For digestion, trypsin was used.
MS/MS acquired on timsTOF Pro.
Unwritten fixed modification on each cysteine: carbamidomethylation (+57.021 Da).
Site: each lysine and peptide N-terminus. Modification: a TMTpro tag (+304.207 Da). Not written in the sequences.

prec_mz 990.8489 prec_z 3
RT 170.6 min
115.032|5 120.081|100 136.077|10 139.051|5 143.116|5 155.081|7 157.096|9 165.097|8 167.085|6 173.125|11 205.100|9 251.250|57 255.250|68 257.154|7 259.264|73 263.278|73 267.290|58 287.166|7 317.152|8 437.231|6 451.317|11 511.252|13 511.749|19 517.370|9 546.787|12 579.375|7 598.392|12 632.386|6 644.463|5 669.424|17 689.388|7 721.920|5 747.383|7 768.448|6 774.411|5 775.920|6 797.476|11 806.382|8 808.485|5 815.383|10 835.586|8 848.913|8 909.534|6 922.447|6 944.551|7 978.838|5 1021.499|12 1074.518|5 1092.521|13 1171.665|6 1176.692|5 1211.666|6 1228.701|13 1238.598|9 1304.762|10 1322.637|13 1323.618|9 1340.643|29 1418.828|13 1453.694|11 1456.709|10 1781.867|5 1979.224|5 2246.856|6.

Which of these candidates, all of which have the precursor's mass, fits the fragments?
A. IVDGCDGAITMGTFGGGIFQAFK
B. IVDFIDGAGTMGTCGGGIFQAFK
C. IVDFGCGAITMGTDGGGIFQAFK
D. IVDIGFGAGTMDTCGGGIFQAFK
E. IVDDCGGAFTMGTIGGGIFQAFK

Best fit: E
Matched b and y fragment ions: 11 for A, 9 for B, 9 for C, 9 for D and 13 for E.

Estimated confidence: 99%
Marked peaks: 120.081: immonium F; 1340.643: b10; 669.424: y3; 1228.701: y9; 1092.521: b8; 1322.637: b10-H2O; 598.392: y2; 1021.499: b7; 1453.694: b11-H2O; 451.317: y1; 797.476: y4; 517.370: b2; 944.551: y5; 1171.665: y8; 1211.666: y9-NH3; 632.386: b3; 1074.518: b8-H2O; 1781.867: b15-H2O; 721.920: y11^2+